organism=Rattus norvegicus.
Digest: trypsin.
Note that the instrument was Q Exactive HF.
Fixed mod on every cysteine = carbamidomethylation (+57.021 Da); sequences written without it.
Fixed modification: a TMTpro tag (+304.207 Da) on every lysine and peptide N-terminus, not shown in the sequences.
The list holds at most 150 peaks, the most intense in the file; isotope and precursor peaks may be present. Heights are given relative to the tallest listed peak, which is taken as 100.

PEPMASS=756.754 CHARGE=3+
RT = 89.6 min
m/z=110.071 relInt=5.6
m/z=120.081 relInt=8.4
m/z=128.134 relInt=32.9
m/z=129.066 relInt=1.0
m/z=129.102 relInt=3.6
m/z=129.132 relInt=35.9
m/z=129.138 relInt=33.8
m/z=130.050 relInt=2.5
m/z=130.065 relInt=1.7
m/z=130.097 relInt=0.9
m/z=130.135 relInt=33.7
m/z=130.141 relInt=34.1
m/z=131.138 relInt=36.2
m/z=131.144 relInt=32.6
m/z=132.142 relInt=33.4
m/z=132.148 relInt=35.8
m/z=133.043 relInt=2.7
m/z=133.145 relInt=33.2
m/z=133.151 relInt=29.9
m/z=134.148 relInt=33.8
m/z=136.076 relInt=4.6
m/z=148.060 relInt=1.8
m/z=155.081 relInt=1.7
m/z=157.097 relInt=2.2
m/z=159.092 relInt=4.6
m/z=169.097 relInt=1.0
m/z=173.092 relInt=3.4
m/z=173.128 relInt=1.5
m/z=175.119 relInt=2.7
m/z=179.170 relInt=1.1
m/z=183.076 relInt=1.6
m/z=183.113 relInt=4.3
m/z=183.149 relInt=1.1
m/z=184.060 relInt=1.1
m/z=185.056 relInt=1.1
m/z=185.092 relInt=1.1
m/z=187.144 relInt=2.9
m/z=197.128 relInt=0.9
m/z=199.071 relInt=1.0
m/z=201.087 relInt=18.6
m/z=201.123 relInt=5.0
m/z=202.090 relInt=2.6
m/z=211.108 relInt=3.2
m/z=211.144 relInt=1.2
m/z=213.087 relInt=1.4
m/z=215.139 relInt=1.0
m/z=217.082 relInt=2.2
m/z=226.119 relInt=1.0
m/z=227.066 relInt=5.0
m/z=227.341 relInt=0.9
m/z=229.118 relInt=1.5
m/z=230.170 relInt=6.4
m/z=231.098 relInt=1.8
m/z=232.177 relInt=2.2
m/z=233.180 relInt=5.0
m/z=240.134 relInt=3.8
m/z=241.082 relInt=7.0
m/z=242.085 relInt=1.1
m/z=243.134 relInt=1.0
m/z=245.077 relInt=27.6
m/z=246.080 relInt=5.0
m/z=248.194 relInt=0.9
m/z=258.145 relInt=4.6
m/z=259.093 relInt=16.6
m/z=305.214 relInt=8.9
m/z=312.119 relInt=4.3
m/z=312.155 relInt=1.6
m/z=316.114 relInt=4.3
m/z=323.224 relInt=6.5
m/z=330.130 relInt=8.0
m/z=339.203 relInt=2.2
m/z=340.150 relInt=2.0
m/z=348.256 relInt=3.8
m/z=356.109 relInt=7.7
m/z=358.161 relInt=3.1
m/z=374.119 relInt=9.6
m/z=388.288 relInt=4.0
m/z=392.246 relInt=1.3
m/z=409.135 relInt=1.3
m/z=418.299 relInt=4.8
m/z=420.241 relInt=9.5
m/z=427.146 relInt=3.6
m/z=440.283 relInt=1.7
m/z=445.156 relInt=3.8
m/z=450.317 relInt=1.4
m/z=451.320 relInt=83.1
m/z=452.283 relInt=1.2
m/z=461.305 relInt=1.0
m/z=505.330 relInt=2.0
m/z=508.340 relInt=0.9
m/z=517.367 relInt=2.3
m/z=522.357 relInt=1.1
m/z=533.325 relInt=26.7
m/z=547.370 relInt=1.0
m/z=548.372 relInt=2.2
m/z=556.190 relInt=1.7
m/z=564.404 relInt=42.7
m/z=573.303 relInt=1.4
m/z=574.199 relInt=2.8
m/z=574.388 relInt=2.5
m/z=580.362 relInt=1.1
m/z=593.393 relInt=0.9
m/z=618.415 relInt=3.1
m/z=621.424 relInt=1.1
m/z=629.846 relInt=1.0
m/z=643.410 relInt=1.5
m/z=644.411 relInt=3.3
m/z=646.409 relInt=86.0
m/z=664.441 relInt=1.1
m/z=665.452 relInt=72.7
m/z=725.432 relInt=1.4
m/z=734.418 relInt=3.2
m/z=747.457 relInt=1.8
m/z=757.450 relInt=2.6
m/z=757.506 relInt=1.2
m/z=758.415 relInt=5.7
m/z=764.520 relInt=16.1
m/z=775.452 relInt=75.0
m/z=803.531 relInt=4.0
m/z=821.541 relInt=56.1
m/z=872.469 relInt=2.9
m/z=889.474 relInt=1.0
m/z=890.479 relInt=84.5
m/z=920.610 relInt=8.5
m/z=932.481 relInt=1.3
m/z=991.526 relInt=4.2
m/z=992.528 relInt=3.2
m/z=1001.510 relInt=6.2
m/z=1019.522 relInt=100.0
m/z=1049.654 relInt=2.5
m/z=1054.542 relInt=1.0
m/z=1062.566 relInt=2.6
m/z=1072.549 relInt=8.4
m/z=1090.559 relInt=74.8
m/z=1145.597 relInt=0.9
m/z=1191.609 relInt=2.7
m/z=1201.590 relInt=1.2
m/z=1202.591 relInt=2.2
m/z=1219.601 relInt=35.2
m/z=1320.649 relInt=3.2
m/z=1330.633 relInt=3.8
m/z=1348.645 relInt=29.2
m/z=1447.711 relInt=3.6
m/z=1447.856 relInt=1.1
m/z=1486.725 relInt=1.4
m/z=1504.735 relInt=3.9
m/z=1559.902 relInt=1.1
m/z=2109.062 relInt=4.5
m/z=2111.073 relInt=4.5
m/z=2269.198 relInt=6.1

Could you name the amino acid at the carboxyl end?
Lysine [K].

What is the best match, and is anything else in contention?
1) DLIEDEAEEVGVTLK [0.99]

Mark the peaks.
451.320 y1
564.404 y2
665.452 y3
764.520 y4
821.541 y5
920.610 y6
1049.654 y7
420.241 b1
533.325 b2
646.409 b3
775.452 b4
890.479 b5
1019.522 b6
1090.559 b7
1219.601 b8
1348.645 b9
1447.711 b10
1504.735 b11
803.531 y5-H2O
872.469 b5-H2O
1001.510 b6-H2O
1072.549 b7-H2O
1201.590 b8-H2O
1330.633 b9-H2O
1486.725 b11-H2O
392.246 a1
505.330 a2
618.415 a3
747.457 a4
991.526 a6
1062.566 a7
1191.609 a8
1320.649 a9
129.102 internal-VG-CO
157.097 internal-VG
173.092 internal-EA-CO
173.128 internal-VT-CO
183.076 internal-EA-H2O
183.113 internal-VT-H2O
187.144 internal-TL-CO
197.128 internal-TL-H2O
201.087 internal-EA
201.123 internal-VT
211.108 internal-EV-H2O
215.139 internal-TL
217.082 internal-ED-CO
227.066 internal-ED-H2O
229.118 internal-EV
231.098 internal-EE-CO
240.134 internal-GVT-H2O
241.082 internal-EE-H2O
243.134 internal-IE
245.077 internal-ED
258.145 internal-GVT
259.093 internal-EE
312.119 internal-EAE-H2O
316.114 internal-DEA
330.130 internal-EAE
340.150 internal-IED-H2O
356.109 internal-EDE-H2O
358.161 internal-IED
374.119 internal-EDE
445.156 internal-EDEA
305.214 tag ion
128.134 reporter
129.132 reporter
129.138 reporter
130.135 reporter
130.141 reporter
131.138 reporter
131.144 reporter
132.142 reporter
132.148 reporter
133.145 reporter
133.151 reporter
134.148 reporter
202.090 internal-EA iso1
242.085 internal-EE-H2O iso1
246.080 internal-ED iso1
992.528 a6 iso1

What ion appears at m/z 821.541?
That's y5 at m/z 821.541, in other words the last 5 residues (GVTLK), charge 1+.

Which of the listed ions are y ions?
y1, y2, y3, y4, y5, y6 and y7.

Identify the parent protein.
Interleukin-1 receptor-associated kinase 1 (Irak1, A0A0G2JYX9), residues 437 to 451.

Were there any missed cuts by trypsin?
It has none.